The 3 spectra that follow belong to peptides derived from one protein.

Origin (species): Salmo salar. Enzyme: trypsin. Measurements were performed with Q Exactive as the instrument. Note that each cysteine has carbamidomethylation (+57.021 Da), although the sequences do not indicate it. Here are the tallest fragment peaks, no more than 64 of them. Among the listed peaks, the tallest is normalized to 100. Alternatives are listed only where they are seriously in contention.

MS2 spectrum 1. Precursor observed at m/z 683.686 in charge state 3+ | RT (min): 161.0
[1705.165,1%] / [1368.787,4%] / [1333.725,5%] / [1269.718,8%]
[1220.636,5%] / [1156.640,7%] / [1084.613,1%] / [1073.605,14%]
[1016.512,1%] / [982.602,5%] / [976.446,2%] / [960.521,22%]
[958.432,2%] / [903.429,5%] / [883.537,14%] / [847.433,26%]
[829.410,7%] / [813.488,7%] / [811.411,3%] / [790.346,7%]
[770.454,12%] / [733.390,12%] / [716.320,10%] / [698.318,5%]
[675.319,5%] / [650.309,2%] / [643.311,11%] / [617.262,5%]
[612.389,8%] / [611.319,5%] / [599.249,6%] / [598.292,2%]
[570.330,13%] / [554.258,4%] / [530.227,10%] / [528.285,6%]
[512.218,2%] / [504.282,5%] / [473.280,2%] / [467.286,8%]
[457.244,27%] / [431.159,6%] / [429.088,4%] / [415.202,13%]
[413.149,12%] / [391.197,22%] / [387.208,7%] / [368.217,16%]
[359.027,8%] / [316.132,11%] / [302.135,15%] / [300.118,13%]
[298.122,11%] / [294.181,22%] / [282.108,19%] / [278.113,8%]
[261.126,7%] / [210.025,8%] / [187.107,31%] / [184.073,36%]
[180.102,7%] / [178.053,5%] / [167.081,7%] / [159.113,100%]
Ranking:
1) SVDPSMVLM[+15.9949]LLNYLYFK, secure
Matched peaks: [(294.18, "y2"), (457.24, "y3"), (570.33, "y4"), (733.39, "y5"), (847.43, "y6"), (960.52, "y7"), (1073.61, "y8"), (1220.64, "y9"), (1333.73, "y10"), (187.11, "b2"), (302.14, "b3"), (617.26, "b6"), (829.41, "b8"), (976.45, "b9"), (1156.64, "y9-CH4SO"), (1269.72, "y10-CH4SO"), (1368.79, "y11-CH4SO"), (599.25, "b6-H2O"), (698.32, "b7-H2O"), (958.43, "b9-H2O"), (159.11, "a2"), (261.13, "int LM[+15.9949]"), (278.11, "int NY"), (282.11, "int DPS-H2O"), (298.12, "int PSM-H2O"), (300.12, "int DPS"), (316.13, "int PSM"), (391.20, "int LNY"), (415.20, "int PSMV"), (431.16, "int DPSM"), (473.28, "int VLM[+15.9949]L"), (504.28, "int LLNY"), (528.29, "int PSMVL"), (554.26, "int NYLY"), (675.32, "int PSMVLM[+15.9949]")]

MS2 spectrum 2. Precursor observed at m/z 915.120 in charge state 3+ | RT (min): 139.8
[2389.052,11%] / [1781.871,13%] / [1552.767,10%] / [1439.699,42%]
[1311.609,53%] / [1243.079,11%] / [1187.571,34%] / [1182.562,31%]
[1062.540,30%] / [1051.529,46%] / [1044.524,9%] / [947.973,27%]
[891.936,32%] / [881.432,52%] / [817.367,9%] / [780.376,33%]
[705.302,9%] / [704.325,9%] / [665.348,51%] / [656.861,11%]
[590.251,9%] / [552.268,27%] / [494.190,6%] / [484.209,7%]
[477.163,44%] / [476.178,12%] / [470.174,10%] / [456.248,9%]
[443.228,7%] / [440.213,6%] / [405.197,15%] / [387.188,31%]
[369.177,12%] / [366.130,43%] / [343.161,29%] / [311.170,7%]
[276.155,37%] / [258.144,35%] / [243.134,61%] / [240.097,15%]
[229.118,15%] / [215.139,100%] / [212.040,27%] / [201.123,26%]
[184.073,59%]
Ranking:
1) LEQSYDLIDNLKEMGLTDLFEEK, secure
Matched peaks: [(276.16, "y2"), (405.20, "y3"), (552.27, "y4"), (665.35, "y5"), (780.38, "y6"), (881.43, "y7"), (1051.53, "y9"), (1182.56, "y10"), (1311.61, "y11"), (1439.70, "y12"), (1552.77, "y13"), (1781.87, "y15"), (947.97, "y16 2+"), (243.13, "b2"), (258.14, "y2-H2O"), (387.19, "y3-H2O"), (440.21, "b4-H2O"), (215.14, "a2"), (201.12, "int DL-CO"), (229.12, "int DL"), (343.16, "int IDN"), (366.13, "int SYD"), (494.19, "int QSYD")]

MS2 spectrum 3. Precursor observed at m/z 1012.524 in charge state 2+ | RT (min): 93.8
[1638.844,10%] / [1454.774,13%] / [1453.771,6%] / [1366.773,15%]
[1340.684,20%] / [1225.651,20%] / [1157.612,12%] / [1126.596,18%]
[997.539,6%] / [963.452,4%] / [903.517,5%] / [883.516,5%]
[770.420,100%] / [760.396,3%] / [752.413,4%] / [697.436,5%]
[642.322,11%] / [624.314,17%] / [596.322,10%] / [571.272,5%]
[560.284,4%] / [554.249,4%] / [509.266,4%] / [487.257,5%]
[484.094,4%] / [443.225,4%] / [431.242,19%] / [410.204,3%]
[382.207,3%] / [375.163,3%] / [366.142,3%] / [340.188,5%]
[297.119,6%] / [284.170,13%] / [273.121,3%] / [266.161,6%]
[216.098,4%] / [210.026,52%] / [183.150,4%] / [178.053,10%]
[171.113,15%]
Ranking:
1) GLSQGGALDVENIPLEFHK, secure
Matched peaks: [(284.17, "y2"), (431.24, "y3"), (560.28, "y4"), (770.42, "y6"), (883.52, "y7"), (997.54, "y8"), (1126.60, "y9"), (1225.65, "y10"), (1340.68, "y11"), (1453.77, "y12"), (1638.84, "y15"), (171.11, "b2"), (443.23, "b5"), (266.16, "y2-H2O"), (752.41, "y6-H2O"), (554.25, "b7-NH3"), (216.10, "int SQ"), (273.12, "int SQG"), (340.19, "int PLE"), (487.26, "int PLEF"), (624.31, "int PLEFH")]

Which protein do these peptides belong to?
Heparin cofactor 2 (LOC106580206, A0A1S3NM66).

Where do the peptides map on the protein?
GLSQGGALDVENIPLEFHK (45-63), SVDPSMVLMLLNYLYFK (294-310), LEQSYDLIDNLKEMGLTDLFEEK (413-435).

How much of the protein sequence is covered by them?
12% (59 of 513 residues).